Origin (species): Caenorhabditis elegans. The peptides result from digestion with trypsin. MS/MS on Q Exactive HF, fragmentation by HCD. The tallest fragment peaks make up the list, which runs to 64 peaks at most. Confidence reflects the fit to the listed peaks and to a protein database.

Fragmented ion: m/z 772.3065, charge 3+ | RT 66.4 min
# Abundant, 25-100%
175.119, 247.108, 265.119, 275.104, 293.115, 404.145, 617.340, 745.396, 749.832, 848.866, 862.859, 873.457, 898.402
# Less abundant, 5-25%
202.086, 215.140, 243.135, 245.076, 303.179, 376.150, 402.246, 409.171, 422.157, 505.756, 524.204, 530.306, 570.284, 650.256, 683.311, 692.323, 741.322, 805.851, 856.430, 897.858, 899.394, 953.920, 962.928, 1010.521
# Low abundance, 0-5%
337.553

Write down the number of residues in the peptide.
Length: 18 residues.

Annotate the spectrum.
175.12 → y1
303.18 → y2
402.25 → y3
530.31 → y4
617.34 → y5
745.40 → y6
873.46 → y7
1010.52 → y8
570.28 → y9++
692.32 → y11++
749.83 → y12++
897.86 → y14++
293.12 → b2
422.16 → b3
856.43 → y7-NH3
683.31 → y11-H2O++
741.32 → y12-NH3++
848.87 → y14-H3PO4++
898.40 → y15-H3PO4++
962.93 → y16-H3PO4++
275.10 → b2-H2O
404.15 → b3-H2O
265.12 → a2
245.08 → int(ED)

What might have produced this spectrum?
EYEVS(ph)EDEDEHQQSQVQR (99%)

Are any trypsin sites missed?
It has none.

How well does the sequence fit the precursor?
From the calculated m/z, 772.3080, an error of -2.0 ppm follows.